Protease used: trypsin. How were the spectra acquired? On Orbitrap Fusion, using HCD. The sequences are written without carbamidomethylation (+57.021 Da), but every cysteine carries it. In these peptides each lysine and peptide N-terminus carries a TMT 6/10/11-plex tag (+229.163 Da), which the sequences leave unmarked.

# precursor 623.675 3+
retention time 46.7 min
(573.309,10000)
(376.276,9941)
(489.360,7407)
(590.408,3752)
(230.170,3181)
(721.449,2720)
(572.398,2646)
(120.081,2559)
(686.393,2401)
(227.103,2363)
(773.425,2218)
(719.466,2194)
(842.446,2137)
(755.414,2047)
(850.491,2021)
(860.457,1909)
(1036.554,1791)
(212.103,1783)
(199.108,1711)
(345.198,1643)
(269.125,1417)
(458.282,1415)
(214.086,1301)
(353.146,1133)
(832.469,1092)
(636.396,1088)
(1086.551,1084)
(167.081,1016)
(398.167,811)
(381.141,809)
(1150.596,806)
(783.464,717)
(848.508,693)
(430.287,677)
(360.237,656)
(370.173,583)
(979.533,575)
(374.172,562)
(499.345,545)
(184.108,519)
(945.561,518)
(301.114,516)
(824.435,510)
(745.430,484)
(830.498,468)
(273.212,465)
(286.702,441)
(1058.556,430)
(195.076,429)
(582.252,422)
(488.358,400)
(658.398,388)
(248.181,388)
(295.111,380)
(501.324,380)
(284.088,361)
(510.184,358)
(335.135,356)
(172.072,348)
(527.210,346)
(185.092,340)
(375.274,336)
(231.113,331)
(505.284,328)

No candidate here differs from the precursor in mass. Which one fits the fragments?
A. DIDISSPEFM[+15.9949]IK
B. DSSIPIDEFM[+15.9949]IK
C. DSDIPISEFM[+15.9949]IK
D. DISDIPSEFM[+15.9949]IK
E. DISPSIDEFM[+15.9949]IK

(A)
Matched b and y ions: 12 for A, 6 for B, 6 for C, 8 for D and 7 for E.

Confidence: 0.99
Peak annotations:
- 120.08: F immonium
- 167.08: int SP-H2O
- 185.09: int SP
- 199.11: int PE-CO
- 227.10: int PE
- 230.17: tag ion
- 295.11: int FM[+15.9949]
- 345.20: b1
- 374.17: int PEF
- 376.28: y1
- 430.29: a2
- 458.28: b2
- 489.36: y2
- 505.28: y6^2
- 572.40: y3-CH4SO
- 573.31: b3
- 636.40: y3
- 658.40: a4
- 686.39: b4
- 719.47: y4-CH4SO
- 745.43: a5
- 755.41: b5-H2O
- 773.43: b5
- 783.46: y4
- 842.45: b6-H2O
- 848.51: y5-CH4SO
- 860.46: b6
- 945.56: y6-CH4SO
- 1058.56: a8
- 1086.55: b8